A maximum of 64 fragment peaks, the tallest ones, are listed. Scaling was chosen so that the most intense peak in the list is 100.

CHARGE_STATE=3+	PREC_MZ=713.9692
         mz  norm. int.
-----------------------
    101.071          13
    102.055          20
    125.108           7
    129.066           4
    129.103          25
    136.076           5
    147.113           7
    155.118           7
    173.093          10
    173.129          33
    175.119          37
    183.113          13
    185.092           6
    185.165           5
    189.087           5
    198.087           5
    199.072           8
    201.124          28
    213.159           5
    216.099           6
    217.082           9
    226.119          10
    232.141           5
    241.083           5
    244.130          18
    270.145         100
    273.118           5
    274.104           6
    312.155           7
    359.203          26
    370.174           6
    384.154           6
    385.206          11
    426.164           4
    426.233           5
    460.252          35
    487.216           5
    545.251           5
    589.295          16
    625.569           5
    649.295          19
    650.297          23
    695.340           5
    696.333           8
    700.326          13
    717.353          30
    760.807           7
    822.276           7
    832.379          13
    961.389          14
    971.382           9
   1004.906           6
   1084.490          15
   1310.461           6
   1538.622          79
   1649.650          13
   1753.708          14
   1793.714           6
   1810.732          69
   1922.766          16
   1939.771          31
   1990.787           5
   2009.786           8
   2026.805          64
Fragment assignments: y(1) = 175.12, y(3) = 359.20, y(4) = 460.25, y(5) = 589.30, y(6) = 717.35, y(7) = 832.38, y(13) = 1538.62, y(15) = 1753.71, y(16) = 1810.73, y(17) = 1939.77, y(18) = 2026.81, b(2) = 201.12, y(6)-NH3 = 700.33, y(13)-H2O++ = 760.81, y(14)-NH3 = 1649.65, y(16)-NH3 = 1793.71, y(17)-H2O++ = 961.39, y(18)-NH3 = 2009.79, y(18)-H2O++ = 1004.91, b(2)-H2O = 183.11, b(3)-H2O = 312.16, a(2) = 173.13, int PS = 185.09, int SE-CO = 189.09, int SQ-H2O = 198.09, int SE-H2O = 199.07, int SQ = 216.10, int SE = 217.08, int QP = 226.12, int GSQ = 273.12, int SEG = 274.10, int GSQP = 370.17, imm. Q = 101.07, imm. E = 102.06
Rank 1: LSEGSQPAEEEEDQETPSR with a sodium ion in place of a proton (+21.982 Da) (unlocalised) (probable)
Taxon: Homo sapiens | Measured neutral mass: 2138.886 Da

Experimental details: Organism(s): Homo sapiens. The study maps chromatin-bound STAG1 (SA1) interaction partners in HCT116 cells with and without acute auxin-induced RAD21 (cohesin) degradation. SA1 immunoprecipitations from untreated, auxin-treated, control siRNA and SA1 siRNA cells, plus IgG mock pulldowns, were compared by label-free quantification in three biological replicates. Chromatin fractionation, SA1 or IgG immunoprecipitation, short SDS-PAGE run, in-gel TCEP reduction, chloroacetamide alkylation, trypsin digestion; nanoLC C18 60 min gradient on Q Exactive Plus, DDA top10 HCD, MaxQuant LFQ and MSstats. Sample conditions: strain: HCT116 RAD21-mAID-mClover OsTIR1; material: chromatin-bound protein immunoprecipitate. Enzymatic digestion was performed using trypsin. Charge deconvolution was applied to those fragments whose charge was readable.